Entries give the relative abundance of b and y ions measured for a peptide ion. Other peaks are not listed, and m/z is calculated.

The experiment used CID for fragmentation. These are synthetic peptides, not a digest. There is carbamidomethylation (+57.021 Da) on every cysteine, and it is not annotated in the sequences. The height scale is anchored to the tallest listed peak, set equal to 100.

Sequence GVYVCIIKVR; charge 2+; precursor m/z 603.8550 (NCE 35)
175.119 5 y1
274.187 9 y2
320.160 22 b3
394.744 18 y6 2+
402.282 23 y3
419.229 10 b4
444.278 26 y7 2+
467.265 1 b8 2+
515.366 24 y4
525.810 100 y8 2+
575.344 9 y9 2+
579.260 6 b5
628.450 20 y5
692.344 9 b6
788.481 59 y6
805.428 9 b7
887.549 21 y7
933.523 2 b8
1032.591 9 b9
1050.613 11 y8

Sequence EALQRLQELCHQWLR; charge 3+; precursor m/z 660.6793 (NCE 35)
201.087 4 b2
288.203 10 y2
301.674 1 y4 2+
314.171 3 b3
356.211 1 b6 2+
370.204 50 y5 2+
420.240 3 b7 2+
442.230 4 b4
450.219 22 y6 2+
474.282 51 y3
484.762 15 b8 2+
506.761 63 y7 2+
541.304 6 b9 2+
571.282 13 y8 2+
598.331 10 b5
602.341 81 y4
621.319 3 b10 2+
635.311 14 y9 2+
689.848 27 b11 2+
711.415 12 b6
739.400 100 y5
753.878 25 b12 2+
769.904 31 y11 2+
833.933 49 y12 2+
839.473 26 b7
846.917 22 b13 2+
890.475 66 y13 2+
899.430 72 y6
903.459 38 b14 2+
925.994 17 y14 2+
968.516 41 b8
1012.515 21 y7
1081.600 17 b9
1141.557 11 y8
1241.631 13 b10
1269.616 2 y9
1378.690 2 b11
1382.700 1 y10

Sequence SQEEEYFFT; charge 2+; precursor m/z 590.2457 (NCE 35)
216.098 79 b2
267.134 17 y2
345.140 29 b3
414.202 22 y3
474.183 41 b4
577.266 56 y4
603.226 51 b5
706.308 15 y5
766.289 100 b6
835.351 9 y6
913.357 76 b7
964.393 51 y7
1060.426 32 b8
1092.452 1 y8

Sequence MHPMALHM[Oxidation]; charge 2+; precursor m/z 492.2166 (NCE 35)
166.053 5 y1
244.120 1 y4 2+
249.104 1 b4 2+
269.107 66 b2
303.112 2 y2
341.164 1 b6 2+
358.167 1 y6 2+
366.159 1 b3
409.694 3 b7 2+
416.196 1 y3
426.696 6 y7 2+
487.233 1 y4
497.200 1 b4
568.237 1 b5
618.274 1 y5
681.321 2 b6
715.327 100 y6
818.380 5 b7
852.385 1 y7